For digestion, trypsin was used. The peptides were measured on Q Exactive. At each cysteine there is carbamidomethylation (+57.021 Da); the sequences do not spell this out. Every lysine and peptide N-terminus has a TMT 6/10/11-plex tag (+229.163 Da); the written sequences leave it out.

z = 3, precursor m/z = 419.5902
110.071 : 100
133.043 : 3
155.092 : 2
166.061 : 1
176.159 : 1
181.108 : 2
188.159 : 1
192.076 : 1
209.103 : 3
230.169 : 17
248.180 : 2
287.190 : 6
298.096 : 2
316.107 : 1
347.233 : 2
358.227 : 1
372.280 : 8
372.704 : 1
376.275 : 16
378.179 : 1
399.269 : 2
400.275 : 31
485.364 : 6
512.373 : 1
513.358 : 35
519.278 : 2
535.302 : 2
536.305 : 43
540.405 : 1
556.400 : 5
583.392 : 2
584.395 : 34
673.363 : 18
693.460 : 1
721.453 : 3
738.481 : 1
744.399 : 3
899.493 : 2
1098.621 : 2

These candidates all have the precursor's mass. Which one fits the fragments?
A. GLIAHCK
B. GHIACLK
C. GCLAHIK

The answer is GLIAHCK, option A.

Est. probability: 0.99
Interpreted peaks: [(376.275, "y1"), (536.305, "y2"), (673.363, "y3"), (744.399, "y4"), (372.704, "y4^2"), (287.190, "b1"), (400.275, "b2"), (513.358, "b3"), (584.395, "b4"), (721.453, "b5"), (519.278, "y2-NH3"), (372.280, "a2"), (485.364, "a3"), (556.400, "a4"), (693.460, "a5"), (181.108, "int(AH-CO)"), (209.103, "int(AH)"), (298.096, "int(HC)"), (110.071, "imm(H)"), (133.043, "imm(C(cam))"), (230.169, "cleaved tag")]